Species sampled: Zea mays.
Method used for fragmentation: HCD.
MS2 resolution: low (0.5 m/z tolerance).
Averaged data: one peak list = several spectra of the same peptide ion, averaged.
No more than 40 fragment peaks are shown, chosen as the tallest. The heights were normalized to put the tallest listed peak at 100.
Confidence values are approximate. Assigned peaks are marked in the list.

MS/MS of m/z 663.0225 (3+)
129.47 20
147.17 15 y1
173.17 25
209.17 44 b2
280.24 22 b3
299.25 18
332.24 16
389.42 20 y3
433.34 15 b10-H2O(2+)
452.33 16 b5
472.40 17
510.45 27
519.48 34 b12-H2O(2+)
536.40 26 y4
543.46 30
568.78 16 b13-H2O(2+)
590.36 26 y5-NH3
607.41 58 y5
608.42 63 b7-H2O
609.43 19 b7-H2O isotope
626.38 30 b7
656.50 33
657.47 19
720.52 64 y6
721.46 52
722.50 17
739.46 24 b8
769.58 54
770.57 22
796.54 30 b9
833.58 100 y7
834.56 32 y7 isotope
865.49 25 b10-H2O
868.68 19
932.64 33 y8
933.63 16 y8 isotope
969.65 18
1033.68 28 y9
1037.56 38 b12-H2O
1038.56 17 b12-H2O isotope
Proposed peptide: AHAATSSIGSATVIIAM[Oxidation]LEK (99%)
Modifications: oxidation on M17; Elemental formula: C85H147N23O29S; Matched intensity: 68%; Residues the ladder does not order: A1-H2, A4-T5, S10-A11, L18-E19